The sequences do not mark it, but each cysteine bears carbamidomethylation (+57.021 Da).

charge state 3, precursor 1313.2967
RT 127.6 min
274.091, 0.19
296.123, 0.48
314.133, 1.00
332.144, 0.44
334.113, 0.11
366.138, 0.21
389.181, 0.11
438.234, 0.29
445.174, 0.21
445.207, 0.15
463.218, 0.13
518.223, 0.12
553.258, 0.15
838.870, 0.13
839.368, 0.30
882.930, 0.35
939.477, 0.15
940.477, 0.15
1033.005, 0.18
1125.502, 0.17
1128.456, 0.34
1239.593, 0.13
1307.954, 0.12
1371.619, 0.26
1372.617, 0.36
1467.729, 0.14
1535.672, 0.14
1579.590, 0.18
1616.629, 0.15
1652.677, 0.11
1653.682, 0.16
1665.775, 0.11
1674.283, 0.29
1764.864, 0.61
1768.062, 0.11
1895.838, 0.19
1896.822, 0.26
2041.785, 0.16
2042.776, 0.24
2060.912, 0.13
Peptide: VFSEKPANSEELDDDVVADLPAETKLDESQIDSGFK (strong)
Molecular formula: C170H265N41O66 | Theoretical neutral mass: 3936.8640 Da | Error: +1.1 ppm | Explained intensity: 30% | Neutral mass: 3936.868 Da
Assignments: y(16)+ at 1764.864 | y(16)++ at 882.930 | y(31)++ at 1674.283 | y(4)+ at 438.234 | y(10)+ at 1125.502 | b(4)-H2O+ at 445.207 | y(5)+ at 553.258 | y(17)++ at 939.477 | y(13)+ at 1467.729 | b(19)+ at 2060.912 | b(15)++ at 838.870 | b(4)+ at 463.218 | y(31)-NH3++ at 1665.775

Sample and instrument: The sample analysed here came from Sparus aurata. Sample conditions: material: skin mucus; treatment: hypoxia. Protein digestion was performed with trypsin. The mass spectrometer used for acquisition was Q Exactive.